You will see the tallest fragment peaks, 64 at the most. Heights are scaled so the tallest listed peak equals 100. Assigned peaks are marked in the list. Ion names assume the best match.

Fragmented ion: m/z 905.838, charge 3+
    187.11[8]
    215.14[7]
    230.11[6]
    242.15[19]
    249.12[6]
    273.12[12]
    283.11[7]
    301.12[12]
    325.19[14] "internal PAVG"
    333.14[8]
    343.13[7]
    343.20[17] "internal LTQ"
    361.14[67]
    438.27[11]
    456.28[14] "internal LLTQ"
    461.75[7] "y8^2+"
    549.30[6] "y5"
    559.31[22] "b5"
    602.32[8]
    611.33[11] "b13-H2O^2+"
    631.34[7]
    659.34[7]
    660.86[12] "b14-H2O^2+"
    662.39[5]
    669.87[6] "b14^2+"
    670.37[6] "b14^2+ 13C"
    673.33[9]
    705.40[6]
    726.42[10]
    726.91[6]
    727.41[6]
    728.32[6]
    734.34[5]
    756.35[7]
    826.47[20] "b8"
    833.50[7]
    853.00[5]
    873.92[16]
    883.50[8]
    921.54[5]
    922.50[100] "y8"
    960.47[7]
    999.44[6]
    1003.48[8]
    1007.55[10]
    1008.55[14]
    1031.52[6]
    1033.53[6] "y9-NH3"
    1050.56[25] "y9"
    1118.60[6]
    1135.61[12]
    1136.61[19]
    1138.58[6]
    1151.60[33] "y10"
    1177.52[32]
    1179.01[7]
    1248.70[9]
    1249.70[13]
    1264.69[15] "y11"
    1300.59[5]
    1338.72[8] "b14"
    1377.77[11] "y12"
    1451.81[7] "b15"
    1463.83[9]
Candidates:
#1 KSTELPAVGPGTTVLLTQPYLTTTAR - good, 90%
Modifications: none
Observed mass: 2714.492 Da
Residues the ladder does not order: K1-L5, P6-V8, G9-V14, P19-L21, T22-R26

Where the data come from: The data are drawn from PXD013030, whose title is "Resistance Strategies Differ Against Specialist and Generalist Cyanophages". Experimental condition: organism: Synechococcus; treatment: cyanophage infection. Proteins were proteolysed with trypsin. How were the spectra acquired? On Q Exactive, using HCD.